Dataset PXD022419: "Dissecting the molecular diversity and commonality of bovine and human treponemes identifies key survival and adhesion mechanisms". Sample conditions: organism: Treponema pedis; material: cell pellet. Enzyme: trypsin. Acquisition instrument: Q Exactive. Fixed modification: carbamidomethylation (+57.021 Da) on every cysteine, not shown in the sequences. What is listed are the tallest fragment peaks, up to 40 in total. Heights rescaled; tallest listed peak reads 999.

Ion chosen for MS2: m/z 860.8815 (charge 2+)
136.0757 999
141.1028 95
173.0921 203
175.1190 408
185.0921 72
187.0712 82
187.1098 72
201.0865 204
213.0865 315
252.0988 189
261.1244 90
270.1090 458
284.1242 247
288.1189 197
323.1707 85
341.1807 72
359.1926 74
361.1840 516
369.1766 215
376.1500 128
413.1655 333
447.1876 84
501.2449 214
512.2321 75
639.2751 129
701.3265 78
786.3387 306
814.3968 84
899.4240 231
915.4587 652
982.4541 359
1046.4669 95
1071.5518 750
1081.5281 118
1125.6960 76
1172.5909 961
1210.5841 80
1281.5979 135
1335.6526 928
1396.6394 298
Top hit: YPDAEVM[Oxidation]IFYDGER
Posterior probability: 0.99
Other possibilities: none
Mods: oxidation on M7; Elemental formula: C77H109N17O26S; Monoisotopic mass: 1719.7450 Da; Error: +2.0 ppm; Share of listed intensity explained: 38%; Cleavages seen: 9 of 13; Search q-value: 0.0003; Measured neutral mass: 1719.748 Da
Ion assignments:
136.08,imm(Y)
361.18,y3
175.12,y1
413.17,internal-PDAE
786.34,y6
1396.64,y12-CH4SO
284.12,internal-PDA
899.42,y7
639.28,y5
376.15,b3
1081.53,y9-CH4SO
1046.47,y8
261.12,b2
447.19,b4
512.23,internal-PDAEV
Another precursor seems to contribute: EASVYTGVTLAEYYR (2+), giving b2 201.09, b3 288.12, y3 501.24, y5 701.33, y7 915.46, y9 1071.55, y10 1172.59, y11 1335.65